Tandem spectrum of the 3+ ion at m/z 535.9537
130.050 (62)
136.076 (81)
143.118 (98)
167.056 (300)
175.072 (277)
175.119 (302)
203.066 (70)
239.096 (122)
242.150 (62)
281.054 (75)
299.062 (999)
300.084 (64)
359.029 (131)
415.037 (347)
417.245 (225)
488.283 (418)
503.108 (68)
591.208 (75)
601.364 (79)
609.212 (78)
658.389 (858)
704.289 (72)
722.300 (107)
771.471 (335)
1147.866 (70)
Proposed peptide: DSDAGYLLLGLALER, very strong, 99%
PTMs: none; Elemental formula: C71H116N18O24; Theoretical neutral mass: 1604.8410 Da; Matched intensity: 58%; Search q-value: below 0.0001; Precursor neutral mass: 1604.839 Da
Annotation: Imm-Y = 136.076 | a2 = 175.072 | y1 = 175.119 | b2 = 203.066 | int(GLA) = 242.150 | b3-H2O = 300.084 | y3 = 417.245 | y4 = 488.283 | b6-H2O = 591.208 | y5 = 601.364 | b6 = 609.212 | y6 = 658.389 | b7-H2O = 704.289 | b7 = 722.300 | y7 = 771.471

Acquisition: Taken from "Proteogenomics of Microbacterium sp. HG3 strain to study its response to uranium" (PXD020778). Organism(s): Microbacterium sp. Conditions of this sample: strain: HG3. Protease for the digest: trypsin. Acquisition was done on Q Exactive HF.